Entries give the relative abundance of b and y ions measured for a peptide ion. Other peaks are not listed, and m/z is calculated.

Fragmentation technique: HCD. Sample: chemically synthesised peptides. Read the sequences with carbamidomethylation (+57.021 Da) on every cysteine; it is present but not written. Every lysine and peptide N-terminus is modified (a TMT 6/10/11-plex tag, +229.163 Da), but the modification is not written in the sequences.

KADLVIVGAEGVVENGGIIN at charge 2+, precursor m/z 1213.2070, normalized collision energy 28
246.14 : 5 [y2]
587.31 : 8 [y6]
587.43 : 7 [b1]
658.47 : 4 [b2]
716.36 : 12 [y7]
727.95 : 17 [b10 2+]
756.46 : 32 [b11 2+]
773.49 : 31 [b3]
806.00 : 59 [b12 2+]
815.43 : 7 [y8]
855.53 : 44 [b13 2+]
886.58 : 5 [b4]
920.05 : 45 [b14 2+]
971.52 : 5 [y10]
977.07 : 30 [b15 2+]
985.64 : 30 [b5]
1005.59 : 21 [b16 2+]
1034.10 : 73 [b17 2+]
1090.64 : 100 [b18 2+]
1098.73 : 25 [b6]
1147.18 : 83 [b19 2+]
1197.80 : 43 [b7]
1228.62 : 9 [y13]
1254.82 : 7 [b8]
1325.86 : 15 [b9]
1327.69 : 5 [y14]
1454.90 : 16 [b10]
1511.92 : 5 [b11]
1610.99 : 12 [b12]
1710.06 : 8 [b13]
1839.10 : 6 [b14]

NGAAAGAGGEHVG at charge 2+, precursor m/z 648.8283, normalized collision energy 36
312.17 : 19 [y3]
441.21 : 1 [y4]
472.27 : 2 [b3]
498.23 : 1 [y5]
543.31 : 9 [b4]
555.25 : 3 [y6]
561.78 : 100 [b11 2+]
611.31 : 14 [b12 2+]
614.35 : 12 [b5]
671.37 : 14 [b6]
683.31 : 2 [y8]
742.40 : 16 [b7]
754.35 : 1 [y9]
799.43 : 9 [b8]
856.45 : 17 [b9]
985.49 : 83 [b10]

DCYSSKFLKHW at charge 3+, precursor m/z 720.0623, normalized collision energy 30
205.10 : 18 [y1]
342.16 : 51 [y2]
345.20 : 100 [b1]
505.23 : 15 [b2]
600.31 : 33 [b6 2+]
673.84 : 33 [b7 2+]
699.41 : 51 [y3]
702.43 : 10 [y7 2+]
730.39 : 41 [b8 2+]
812.50 : 18 [y4]
827.48 : 13 [y9 2+]
907.49 : 46 [y10 2+]
909.02 : 51 [b9 2+]
977.54 : 13 [b10 2+]

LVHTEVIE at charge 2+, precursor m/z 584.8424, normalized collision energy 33
148.06 : 3 [y1]
261.14 : 9 [y2]
340.72 : 19 [b4 2+]
343.25 : 4 [b1]
364.18 : 1 [y6 2+]
405.24 : 100 [b5 2+]
442.32 : 11 [b2]
454.77 : 46 [b6 2+]
511.32 : 3 [b7 2+]
579.38 : 12 [b3]
680.43 : 4 [b4]
809.47 : 11 [b5]
908.54 : 6 [b6]